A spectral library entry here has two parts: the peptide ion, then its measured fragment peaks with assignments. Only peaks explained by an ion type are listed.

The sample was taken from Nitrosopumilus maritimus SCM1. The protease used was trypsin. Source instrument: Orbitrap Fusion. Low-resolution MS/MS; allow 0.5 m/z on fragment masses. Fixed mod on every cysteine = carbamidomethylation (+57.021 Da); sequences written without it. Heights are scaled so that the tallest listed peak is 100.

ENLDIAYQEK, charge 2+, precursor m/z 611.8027
129.1 <7> <y1-H2O+>
136.1 <9> <imm(Y)>
147.1 <12> <y1+>
216.1 <7> <a2+>
226.1 <34> <b2-H2O+>
244.1 <48> <b2+>
258.2 <17> <y2-H2O+>
276.2 <15> <y2+>
339.2 <26> <b3-H2O+>
357.3 <6> <b3+>
386.2 <14> <y3-H2O+>
387.2 <17> <y3-NH3+>
404.3 <19> <y3+>
454.2 <42> <b4-H2O+>
472.2 <8> <b4+>
567.3 <52> <y4+>
638.4 <100> <y5+>
639.3 <38> <y5+ iso1>
751.5 <57> <y6+>
752.4 <21> <y6+ iso1>
866.5 <77> <y7+>
867.4 <37> <y7+ iso1>
979.6 <27> <y8+>
980.5 <19> <y8+ iso1>
Estimated probability: 99%